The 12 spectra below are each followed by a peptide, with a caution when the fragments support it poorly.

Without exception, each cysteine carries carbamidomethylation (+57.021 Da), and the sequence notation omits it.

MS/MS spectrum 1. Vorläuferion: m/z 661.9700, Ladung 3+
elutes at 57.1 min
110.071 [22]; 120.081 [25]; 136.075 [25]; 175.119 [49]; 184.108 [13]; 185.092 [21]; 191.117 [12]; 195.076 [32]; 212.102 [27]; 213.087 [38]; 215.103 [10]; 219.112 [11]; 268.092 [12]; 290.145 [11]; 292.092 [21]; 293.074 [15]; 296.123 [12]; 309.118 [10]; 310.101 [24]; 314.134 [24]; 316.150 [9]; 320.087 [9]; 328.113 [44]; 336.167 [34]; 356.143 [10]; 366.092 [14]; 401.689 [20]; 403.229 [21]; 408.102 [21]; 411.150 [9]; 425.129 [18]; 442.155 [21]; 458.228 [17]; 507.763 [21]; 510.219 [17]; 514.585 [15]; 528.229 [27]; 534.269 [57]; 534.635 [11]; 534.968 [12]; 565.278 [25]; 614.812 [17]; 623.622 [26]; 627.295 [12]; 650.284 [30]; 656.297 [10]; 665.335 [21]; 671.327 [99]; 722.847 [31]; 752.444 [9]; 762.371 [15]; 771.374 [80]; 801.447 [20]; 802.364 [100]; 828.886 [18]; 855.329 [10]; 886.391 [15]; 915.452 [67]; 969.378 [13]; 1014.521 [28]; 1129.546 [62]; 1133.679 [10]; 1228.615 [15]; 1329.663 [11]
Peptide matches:
1. NPDDPDTVDVIMHMLDR as its M+1 isotope	0.90
Peak assignments: {"y1+": 175.119, "y2+": 290.145, "y3+": 403.229, "y4+": 534.269, "y5+": 671.327, "y5++": 336.167, "y6+": 802.364, "y6++": 401.689, "y7+": 915.452, "y7++": 458.228, "y8+": 1014.521, "y8++": 507.763, "y9+": 1129.546, "y9++": 565.278, "y10+": 1228.615, "y10++": 614.812, "y11+": 1329.663, "y11++": 665.335, "y12++": 722.847, "y13++": 771.374, "y14++": 828.886, "y16+++": 623.622, "b2+": 212.102, "b4+": 442.155, "b9+": 969.378, "y13-H2O++": 762.371, "b2-NH3+": 195.076, "b3-H2O+": 309.118, "b3-NH3+": 310.101, "b4-NH3+": 425.129, "a2+": 184.108, "internal PD-CO": 185.092, "internal PD": 213.087, "internal VD": 215.103, "internal PDT-H2O": 296.123, "internal PDT": 314.134, "internal DTV": 316.150, "internal PDD": 328.113, "internal PDTVD": 528.229, "internal PDTVDV": 627.295, "imm. H": 110.071}

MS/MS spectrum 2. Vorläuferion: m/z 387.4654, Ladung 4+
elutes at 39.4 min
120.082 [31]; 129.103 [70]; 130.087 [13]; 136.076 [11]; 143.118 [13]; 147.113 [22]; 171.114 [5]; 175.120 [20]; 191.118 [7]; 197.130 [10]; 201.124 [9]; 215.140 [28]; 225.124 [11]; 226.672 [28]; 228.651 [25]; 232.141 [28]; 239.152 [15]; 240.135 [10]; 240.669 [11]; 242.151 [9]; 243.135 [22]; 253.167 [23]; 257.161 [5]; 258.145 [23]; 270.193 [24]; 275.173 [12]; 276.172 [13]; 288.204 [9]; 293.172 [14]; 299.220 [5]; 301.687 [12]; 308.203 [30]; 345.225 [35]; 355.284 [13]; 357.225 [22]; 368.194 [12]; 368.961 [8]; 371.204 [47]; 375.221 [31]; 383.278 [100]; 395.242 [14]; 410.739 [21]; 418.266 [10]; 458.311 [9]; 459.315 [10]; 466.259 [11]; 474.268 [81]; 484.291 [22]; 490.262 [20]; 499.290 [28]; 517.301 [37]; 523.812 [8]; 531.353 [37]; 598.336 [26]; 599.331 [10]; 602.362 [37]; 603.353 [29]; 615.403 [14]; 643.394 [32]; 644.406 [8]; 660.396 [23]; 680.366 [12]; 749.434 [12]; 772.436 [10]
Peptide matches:
1. VRDINEAFKELGR	0.99
Peak assignments: {"y1+": 175.120, "y2+": 232.141, "y3+": 345.225, "y4+": 474.268, "y5+": 602.362, "y5++": 301.687, "y6+": 749.434, "y6++": 375.221, "y7++": 410.739, "b3+": 371.204, "b4+": 484.291, "b5+": 598.336, "y5-NH3++": 293.172, "y8-H2O++": 466.259, "b2-NH3+": 239.152, "imm. F": 120.082}

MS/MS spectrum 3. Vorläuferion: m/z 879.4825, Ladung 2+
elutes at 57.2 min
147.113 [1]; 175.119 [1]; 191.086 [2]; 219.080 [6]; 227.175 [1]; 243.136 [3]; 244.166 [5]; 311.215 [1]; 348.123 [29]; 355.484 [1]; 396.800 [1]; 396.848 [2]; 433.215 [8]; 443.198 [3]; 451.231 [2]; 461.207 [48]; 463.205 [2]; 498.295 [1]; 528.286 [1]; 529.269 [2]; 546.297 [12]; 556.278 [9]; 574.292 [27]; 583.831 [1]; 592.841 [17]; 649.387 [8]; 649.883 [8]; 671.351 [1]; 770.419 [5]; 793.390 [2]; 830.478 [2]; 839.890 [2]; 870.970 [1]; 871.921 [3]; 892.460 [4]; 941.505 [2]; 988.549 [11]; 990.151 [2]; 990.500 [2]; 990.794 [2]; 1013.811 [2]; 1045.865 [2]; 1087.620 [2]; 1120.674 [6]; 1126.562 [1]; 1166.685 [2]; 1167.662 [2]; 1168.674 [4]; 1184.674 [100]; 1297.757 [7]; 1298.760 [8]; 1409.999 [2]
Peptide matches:
1. SMEILPVGTLNVM[+15.9949]LPK	0.99
Peak assignments: {"y1+": 147.113, "y2+": 244.166, "y7+": 830.478, "y9+": 988.549, "y10+": 1087.620, "y11+": 1184.674, "y11++": 592.841, "y12+": 1297.757, "y12++": 649.387, "b2+": 219.080, "b3+": 348.123, "b4+": 461.207, "b5+": 574.292, "b6+": 671.351, "b7+": 770.419, "y11-CH4SO+": 1120.674, "y11-H2O++": 583.831, "b4-H2O+": 443.198, "b5-H2O+": 556.278, "a2+": 191.086, "a4+": 433.215, "a5+": 546.297, "prec-NH3++": 870.970, "internal IL": 227.175, "internal EI": 243.136, "y12++ iso1": 649.883, "y12+ iso1": 1298.760}

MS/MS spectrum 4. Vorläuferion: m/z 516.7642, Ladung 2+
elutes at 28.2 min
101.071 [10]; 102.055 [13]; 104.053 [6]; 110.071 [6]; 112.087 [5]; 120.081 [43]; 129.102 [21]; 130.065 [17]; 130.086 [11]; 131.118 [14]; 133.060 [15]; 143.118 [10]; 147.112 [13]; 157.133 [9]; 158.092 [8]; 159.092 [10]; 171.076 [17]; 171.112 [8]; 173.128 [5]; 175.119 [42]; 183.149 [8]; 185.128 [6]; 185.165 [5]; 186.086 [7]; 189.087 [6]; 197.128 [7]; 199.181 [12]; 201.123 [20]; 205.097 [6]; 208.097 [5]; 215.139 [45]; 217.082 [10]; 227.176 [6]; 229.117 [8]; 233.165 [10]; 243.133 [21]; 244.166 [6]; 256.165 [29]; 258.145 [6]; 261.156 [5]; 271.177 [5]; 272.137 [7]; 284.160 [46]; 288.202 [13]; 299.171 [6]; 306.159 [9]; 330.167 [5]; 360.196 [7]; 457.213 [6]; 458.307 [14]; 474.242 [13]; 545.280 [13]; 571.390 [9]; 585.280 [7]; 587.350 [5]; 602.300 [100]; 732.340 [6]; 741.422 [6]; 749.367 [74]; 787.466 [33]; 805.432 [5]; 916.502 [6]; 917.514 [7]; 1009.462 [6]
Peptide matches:
1. [+42.0106]-GALFGANANR	0.99
Peak assignments: {"y1+": 175.119, "y3+": 360.196, "y4+": 474.242, "y5+": 545.280, "y6+": 602.300, "y7+": 749.367, "b2+": 171.076, "b3+": 284.160, "y1-NH3+": 158.092, "y2-NH3+": 272.137, "y4-NH3+": 457.213, "y7-NH3+": 732.340, "a3+": 256.165, "internal AL-CO": 157.133, "internal AL": 185.128, "internal AN": 186.086, "internal FG": 205.097, "imm. R-NH3": 112.087, "imm. F": 120.081}

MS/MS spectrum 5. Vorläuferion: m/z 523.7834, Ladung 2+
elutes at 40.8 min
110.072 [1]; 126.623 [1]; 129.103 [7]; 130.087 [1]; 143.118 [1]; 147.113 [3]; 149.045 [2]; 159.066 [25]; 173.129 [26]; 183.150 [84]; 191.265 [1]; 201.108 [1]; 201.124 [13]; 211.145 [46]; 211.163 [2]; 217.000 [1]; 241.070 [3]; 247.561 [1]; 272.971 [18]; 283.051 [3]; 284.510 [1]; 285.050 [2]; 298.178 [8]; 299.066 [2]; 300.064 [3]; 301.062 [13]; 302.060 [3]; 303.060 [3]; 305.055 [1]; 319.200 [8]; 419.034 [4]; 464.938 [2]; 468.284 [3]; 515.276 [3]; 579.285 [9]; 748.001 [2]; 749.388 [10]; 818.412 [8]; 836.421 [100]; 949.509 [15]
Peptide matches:
1. PLSGLMETAK	0.99
Peak assignments: {"y1+": 147.113, "y3+": 319.200, "y5+": 579.285, "y7+": 749.388, "y8+": 836.421, "y9+": 949.509, "b2+": 211.145, "b3+": 298.178, "b5+": 468.284, "y1-H2O+": 129.103, "y1-NH3+": 130.087, "y2-NH3+": 201.124, "y8-H2O+": 818.412, "a2+": 183.150, "prec-NH3++": 515.276}

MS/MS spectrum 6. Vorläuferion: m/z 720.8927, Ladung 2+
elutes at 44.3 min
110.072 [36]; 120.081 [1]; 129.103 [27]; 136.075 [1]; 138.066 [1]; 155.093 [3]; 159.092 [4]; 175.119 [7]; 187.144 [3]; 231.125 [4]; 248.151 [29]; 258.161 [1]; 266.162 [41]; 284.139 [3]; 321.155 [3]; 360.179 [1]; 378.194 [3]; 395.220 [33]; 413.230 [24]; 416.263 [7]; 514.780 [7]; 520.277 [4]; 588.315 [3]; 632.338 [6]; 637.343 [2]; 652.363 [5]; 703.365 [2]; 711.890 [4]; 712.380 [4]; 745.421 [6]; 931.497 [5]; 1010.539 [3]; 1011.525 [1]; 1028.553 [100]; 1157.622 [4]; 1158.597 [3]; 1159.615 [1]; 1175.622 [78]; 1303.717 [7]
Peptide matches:
1. HKFPWLSEAGLR	0.99
Peak assignments: {"y1+": 175.119, "y4+": 416.263, "y6+": 632.338, "y7+": 745.421, "y8+": 931.497, "y9+": 1028.553, "y9++": 514.780, "y10+": 1175.622, "y10++": 588.315, "y11+": 1303.717, "y11++": 652.363, "b2+": 266.162, "b3+": 413.230, "y9-H2O+": 1010.539, "y9-NH3+": 1011.525, "y10-H2O+": 1157.622, "y10-NH3+": 1158.597, "b2-H2O+": 248.151, "b3-H2O+": 395.220, "prec-H2O++": 711.890, "prec-NH3++": 712.380, "internal PW": 284.139, "imm. H": 110.072, "imm. F": 120.081, "imm. W": 159.092}

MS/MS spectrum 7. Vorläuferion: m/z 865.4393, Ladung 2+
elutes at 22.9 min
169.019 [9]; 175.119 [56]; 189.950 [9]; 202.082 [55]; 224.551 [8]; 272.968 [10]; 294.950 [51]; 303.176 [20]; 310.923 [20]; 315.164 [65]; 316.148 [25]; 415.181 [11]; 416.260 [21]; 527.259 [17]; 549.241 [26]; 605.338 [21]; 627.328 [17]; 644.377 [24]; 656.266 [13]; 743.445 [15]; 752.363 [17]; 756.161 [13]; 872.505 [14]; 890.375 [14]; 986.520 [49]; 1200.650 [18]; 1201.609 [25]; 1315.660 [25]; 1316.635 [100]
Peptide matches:
1. SNLVDNTNQ[+0.9840]VEVLQR	0.55
2. SNLVDNTN[+0.9840]QVEVLQR	0.40
Localization is not certain.
Peak assignments (top candidate): {"y1+": 175.119, "y2+": 303.176, "y3+": 416.260, "y5+": 644.377, "y6+": 743.445, "y8+": 986.520, "y10+": 1201.609, "y11+": 1316.635, "b2+": 202.082, "b3+": 315.164}

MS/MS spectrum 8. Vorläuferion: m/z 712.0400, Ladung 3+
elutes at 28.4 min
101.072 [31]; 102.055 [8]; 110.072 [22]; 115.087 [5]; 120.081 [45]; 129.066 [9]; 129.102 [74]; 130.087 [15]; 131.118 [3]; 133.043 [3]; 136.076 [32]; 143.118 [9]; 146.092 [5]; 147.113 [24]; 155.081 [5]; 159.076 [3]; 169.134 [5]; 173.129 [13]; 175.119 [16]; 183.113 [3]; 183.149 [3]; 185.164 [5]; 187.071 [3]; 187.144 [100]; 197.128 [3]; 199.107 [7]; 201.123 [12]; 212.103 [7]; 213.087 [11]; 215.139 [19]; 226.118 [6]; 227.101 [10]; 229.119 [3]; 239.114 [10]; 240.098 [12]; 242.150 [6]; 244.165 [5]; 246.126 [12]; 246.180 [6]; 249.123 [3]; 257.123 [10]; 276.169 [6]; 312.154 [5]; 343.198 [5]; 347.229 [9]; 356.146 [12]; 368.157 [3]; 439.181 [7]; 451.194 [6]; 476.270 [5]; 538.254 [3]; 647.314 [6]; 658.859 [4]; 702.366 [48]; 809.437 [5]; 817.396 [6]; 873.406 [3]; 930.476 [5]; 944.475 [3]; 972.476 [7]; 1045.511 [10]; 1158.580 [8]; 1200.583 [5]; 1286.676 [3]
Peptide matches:
1. TLQQQTFKIDIDPEETVK as its M+1 isotope	0.90
Peak assignments: {"y1+": 147.113, "y2+": 246.180, "y3+": 347.229, "y4+": 476.270, "y6+": 702.366, "y7+": 817.396, "y8+": 930.476, "y9+": 1045.511, "y10+": 1158.580, "y11+": 1286.676, "b2+": 215.139, "b3+": 343.198, "b11++": 658.859, "b16++": 944.475, "y1-H2O+": 129.102, "y1-NH3+": 130.087, "b2-H2O+": 197.128, "a2+": 187.144, "internal TV-CO": 173.129, "internal TV-H2O": 183.113, "internal PE-CO": 199.107, "internal TV": 201.123, "internal DP": 213.087, "internal PE": 227.101, "internal ID": 229.119, "internal LQ": 242.150, "internal TF": 249.123, "internal QQ": 257.123, "internal FK": 276.169, "internal PEE": 356.146, "imm. Q": 101.072, "imm. E": 102.055, "imm. F": 120.081}

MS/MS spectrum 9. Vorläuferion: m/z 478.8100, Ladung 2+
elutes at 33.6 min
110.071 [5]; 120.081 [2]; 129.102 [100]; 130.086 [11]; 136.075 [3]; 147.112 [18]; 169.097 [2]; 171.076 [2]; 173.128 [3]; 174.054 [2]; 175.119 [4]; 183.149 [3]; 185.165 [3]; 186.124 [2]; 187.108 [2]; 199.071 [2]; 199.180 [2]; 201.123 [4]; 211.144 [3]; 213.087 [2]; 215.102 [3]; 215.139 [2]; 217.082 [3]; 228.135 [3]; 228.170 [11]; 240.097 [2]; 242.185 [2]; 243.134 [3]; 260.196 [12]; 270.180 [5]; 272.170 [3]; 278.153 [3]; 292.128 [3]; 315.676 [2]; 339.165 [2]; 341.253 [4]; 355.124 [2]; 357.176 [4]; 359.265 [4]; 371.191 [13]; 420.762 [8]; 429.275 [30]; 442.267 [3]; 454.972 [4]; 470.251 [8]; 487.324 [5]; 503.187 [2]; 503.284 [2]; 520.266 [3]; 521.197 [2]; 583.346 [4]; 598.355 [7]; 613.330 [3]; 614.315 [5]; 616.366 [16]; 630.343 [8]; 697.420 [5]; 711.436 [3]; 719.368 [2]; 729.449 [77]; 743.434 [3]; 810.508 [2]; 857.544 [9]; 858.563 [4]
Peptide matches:
1. VKLEQVLK	0.99
Peak assignments: {"y1+": 147.112, "y2+": 260.196, "y3+": 359.265, "y4+": 487.324, "y5+": 616.366, "y6+": 729.449, "y7+": 857.544, "y7++": 429.275, "b2+": 228.170, "b3+": 341.253, "b5+": 598.355, "b6+": 697.420, "b7+": 810.508, "y1-H2O+": 129.102, "y1-NH3+": 130.086, "y2-H2O+": 242.185, "y6-H2O+": 711.436, "y7-NH3++": 420.762, "b2-NH3+": 211.144, "internal LE-CO": 215.139, "internal QV": 228.135, "internal LE": 243.134, "internal EQV-H2O": 339.165, "internal EQV": 357.176, "internal LEQ": 371.191}

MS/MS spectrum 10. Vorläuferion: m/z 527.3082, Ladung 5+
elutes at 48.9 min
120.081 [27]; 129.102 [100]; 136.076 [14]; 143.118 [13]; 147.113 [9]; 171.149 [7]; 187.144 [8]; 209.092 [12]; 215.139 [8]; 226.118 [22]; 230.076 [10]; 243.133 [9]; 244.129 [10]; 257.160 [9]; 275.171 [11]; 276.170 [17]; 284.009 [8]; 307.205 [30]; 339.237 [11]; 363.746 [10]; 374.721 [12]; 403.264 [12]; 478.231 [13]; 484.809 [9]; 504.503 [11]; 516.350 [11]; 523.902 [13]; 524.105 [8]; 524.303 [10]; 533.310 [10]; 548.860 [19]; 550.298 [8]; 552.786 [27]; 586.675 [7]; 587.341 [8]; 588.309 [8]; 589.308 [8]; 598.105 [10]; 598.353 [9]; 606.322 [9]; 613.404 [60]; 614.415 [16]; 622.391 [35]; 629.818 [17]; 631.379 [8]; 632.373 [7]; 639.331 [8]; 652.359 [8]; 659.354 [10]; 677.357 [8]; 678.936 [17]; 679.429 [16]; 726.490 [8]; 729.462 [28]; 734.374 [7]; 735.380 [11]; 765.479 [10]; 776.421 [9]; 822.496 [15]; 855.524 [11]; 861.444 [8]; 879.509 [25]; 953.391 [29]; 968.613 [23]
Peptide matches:
1. DKAYKAVVNDATIFKLELPLKQK	0.99
Peak assignments: {"y1+": 147.113, "y2+": 275.171, "y3+": 403.264, "y4+": 516.350, "y5+": 613.404, "y5++": 307.205, "y6+": 726.490, "y6++": 363.746, "y7+": 855.524, "y8+": 968.613, "y8++": 484.809, "y9++": 548.860, "y10++": 622.391, "y11++": 678.936, "y12++": 729.462, "y14++": 822.496, "y15++": 879.509, "y15+++": 586.675, "b2+": 244.129, "b4+": 478.231, "b5+": 606.322, "b6+": 677.357, "b7+": 776.421, "b10++": 552.786, "b11++": 588.309, "y1-H2O+": 129.102, "y2-H2O+": 257.160, "b2-H2O+": 226.118, "b6-H2O+": 659.354, "b12-H2O++": 629.818, "prec-NH3^5": 523.902, "internal TI-CO": 187.144, "internal TI": 215.139, "internal ND": 230.076, "internal LE": 243.133, "internal FK": 276.170, "internal PLK": 339.237, "imm. F": 120.081, "imm. Y": 136.076, "prec-NH3^5 iso1": 524.105, "prec-NH3^5 iso2": 524.303}

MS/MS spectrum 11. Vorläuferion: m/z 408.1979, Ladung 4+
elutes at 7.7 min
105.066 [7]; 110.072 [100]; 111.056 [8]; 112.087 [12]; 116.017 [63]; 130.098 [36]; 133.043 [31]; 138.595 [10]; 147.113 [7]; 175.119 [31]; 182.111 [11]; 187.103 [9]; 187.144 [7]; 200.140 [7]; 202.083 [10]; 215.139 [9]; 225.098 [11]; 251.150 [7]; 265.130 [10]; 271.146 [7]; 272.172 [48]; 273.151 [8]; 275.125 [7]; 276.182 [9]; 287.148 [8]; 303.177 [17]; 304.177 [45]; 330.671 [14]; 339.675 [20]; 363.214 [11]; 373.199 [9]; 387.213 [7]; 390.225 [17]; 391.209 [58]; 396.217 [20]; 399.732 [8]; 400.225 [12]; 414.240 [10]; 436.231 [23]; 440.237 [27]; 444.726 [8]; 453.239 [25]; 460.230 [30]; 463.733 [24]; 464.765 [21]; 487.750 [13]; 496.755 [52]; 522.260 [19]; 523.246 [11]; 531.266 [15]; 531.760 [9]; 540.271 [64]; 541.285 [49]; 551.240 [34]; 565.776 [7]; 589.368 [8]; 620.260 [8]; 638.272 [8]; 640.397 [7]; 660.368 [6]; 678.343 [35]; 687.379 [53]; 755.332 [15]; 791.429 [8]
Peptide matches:
1. RFSCSSNLHTHQR	0.99
Peak assignments: {"y1+": 175.119, "y2+": 303.177, "y3+": 440.237, "y4+": 541.285, "y4++": 271.146, "y5+": 678.343, "y5++": 339.675, "y6+": 791.429, "y6++": 396.217, "y7++": 453.239, "y8++": 496.755, "y9++": 540.271, "b2+": 304.177, "b3+": 391.209, "b4+": 551.240, "b5+": 638.272, "y5-H2O++": 330.671, "y6-H2O++": 387.213, "y7-NH3++": 444.726, "y8-H2O++": 487.750, "y9-H2O++": 531.266, "y9-NH3++": 531.760, "b2-NH3+": 287.148, "b3-H2O+": 373.199, "b3-H2O++": 187.103, "b5-H2O+": 620.260, "a2+": 276.182, "a3+": 363.214, "a4+": 523.246, "internal SN": 202.083, "internal LH": 251.150, "imm. H": 110.072, "imm. R-NH3": 112.087, "imm. C(cam)": 133.043}

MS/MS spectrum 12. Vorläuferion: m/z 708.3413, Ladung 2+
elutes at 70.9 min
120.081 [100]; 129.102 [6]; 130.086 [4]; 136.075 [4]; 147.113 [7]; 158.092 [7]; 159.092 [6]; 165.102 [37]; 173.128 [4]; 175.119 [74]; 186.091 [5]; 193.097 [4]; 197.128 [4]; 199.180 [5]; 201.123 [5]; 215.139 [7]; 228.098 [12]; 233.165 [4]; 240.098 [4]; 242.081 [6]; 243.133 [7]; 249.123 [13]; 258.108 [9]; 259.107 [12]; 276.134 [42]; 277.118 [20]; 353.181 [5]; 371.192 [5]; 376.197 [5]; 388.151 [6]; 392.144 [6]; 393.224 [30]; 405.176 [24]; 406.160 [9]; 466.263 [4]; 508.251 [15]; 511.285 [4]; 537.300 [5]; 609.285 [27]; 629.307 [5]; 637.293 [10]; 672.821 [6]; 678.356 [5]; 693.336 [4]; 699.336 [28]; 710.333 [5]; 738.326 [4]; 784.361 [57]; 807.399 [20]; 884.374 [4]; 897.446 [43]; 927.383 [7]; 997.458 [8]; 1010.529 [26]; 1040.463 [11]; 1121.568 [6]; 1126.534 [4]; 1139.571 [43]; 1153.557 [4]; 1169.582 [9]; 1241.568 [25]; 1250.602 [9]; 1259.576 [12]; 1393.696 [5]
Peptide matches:
1. FQELIFEDFAR as its M+1 isotope	0.80
2. FQ[+0.9840]ELIFEDFAR	0.10
The extra dalton could be deamidation or an isotope peak.
Peak assignments (top candidate): {"y1+": 175.119, "y3+": 393.224, "y4+": 508.251, "y5+": 637.293, "y6+": 784.361, "y7+": 897.446, "y8+": 1010.529, "y9+": 1139.571, "b2+": 276.134, "b3+": 405.176, "y1-NH3+": 158.092, "y3-NH3+": 376.197, "y9-H2O+": 1121.568, "y10-NH3+": 1250.602, "b2-NH3+": 259.107, "b3-NH3+": 388.151, "prec-NH3++": 699.336, "internal EL-CO": 215.139, "internal QE-H2O": 240.098, "internal EL": 243.133, "internal FE-CO": 249.123, "internal QE": 258.108, "internal FE": 277.118, "internal QEL-H2O": 353.181, "internal QEL": 371.192, "internal FED": 392.144, "imm. F": 120.081}

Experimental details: Species: Homo sapiens. The proteins were cleaved with trypsin. Fragmentation was done with HCD.